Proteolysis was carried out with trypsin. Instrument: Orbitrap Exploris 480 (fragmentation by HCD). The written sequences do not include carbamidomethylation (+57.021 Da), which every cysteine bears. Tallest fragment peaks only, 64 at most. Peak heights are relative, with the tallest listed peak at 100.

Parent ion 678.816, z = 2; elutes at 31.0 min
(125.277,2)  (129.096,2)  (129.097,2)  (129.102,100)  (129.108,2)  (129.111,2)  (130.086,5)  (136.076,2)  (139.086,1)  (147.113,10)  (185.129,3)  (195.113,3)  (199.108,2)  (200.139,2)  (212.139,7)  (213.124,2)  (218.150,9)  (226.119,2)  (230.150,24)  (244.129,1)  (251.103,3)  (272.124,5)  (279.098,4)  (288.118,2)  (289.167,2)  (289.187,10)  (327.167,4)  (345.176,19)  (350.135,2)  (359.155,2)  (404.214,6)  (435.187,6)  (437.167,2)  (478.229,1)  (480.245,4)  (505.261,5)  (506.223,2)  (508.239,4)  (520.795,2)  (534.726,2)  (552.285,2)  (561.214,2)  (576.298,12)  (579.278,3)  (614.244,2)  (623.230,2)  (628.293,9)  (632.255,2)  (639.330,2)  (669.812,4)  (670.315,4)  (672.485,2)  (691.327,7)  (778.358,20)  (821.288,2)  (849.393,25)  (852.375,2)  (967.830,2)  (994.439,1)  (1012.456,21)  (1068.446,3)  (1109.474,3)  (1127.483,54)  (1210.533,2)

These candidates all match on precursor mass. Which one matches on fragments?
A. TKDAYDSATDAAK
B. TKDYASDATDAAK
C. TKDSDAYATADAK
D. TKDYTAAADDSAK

B fits best. The counts of b and y ions that match are 17 for A, 19 for B, 12 for C and 10 for D.

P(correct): 99%
Fragment matches:
mz,ion
129.102,y1-H2O+
130.086,y1-NH3+
136.076,imm(Y)
147.113,y1+
200.139,y2-H2O+
212.139,b2-H2O+
213.124,b2-NH3+
218.150,y2+
230.150,b2+
244.129,int KD
251.103,int DY-CO
279.098,int DY
288.118,int DAT
289.187,y3+
327.167,b3-H2O+
345.176,b3+
350.135,int DYA
359.155,int ATDA
404.214,y4+
437.167,int DYAS
478.229,int KDYA
480.245,a4+
505.261,y5+
508.239,b4+
534.726,b10++
576.298,y6+
579.278,b5+
628.293,y12++
669.812,precursor-H2O++
670.315,precursor-H2O++ 13C
691.327,y7+
778.358,y8+
849.393,y9+
852.375,b8+
994.439,y10-H2O+
1012.456,y10+
1068.446,b10+
1109.474,y11-H2O+
1127.483,y11+